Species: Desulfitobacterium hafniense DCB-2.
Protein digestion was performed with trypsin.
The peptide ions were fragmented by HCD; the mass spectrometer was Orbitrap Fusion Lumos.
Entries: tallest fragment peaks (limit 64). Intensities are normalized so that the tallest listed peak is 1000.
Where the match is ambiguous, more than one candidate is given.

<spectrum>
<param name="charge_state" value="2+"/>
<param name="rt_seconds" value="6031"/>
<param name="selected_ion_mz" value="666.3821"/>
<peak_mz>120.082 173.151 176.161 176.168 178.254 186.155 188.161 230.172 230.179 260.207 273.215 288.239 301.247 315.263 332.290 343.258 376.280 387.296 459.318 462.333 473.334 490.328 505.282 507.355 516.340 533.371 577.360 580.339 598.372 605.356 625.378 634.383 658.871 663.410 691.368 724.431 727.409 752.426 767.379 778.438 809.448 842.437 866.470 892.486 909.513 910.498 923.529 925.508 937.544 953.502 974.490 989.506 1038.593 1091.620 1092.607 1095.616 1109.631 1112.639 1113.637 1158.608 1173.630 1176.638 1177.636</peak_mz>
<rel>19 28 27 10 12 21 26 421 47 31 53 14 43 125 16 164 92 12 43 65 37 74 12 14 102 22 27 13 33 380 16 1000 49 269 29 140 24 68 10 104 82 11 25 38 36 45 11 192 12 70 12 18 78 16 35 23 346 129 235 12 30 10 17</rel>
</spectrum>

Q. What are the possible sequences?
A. (tmt)-LFDFGM(ox)K(tmt)
Estimated confidence: almost certain, 99%

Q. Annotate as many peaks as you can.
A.
634.383  p-CH4SO 2+
230.172  intact tag
605.356  b3
663.410  y4-CH4SO
925.508  y6-CH4SO
343.258  b1
724.431  a4
315.263  a1
778.438  y5-CH4SO
516.340  y3-CH4SO
376.280  y1
809.448  b5
490.328  b2
752.426  b4
462.333  a2
459.318  y2-CH4SO
892.486  b6-CH4SO
577.360  a3
727.409  y4
120.082  F immonium
989.506  y6
580.339  y3
842.437  y5

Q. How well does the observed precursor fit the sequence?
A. m/z (calc) = 666.3753; error = +10.2 ppm.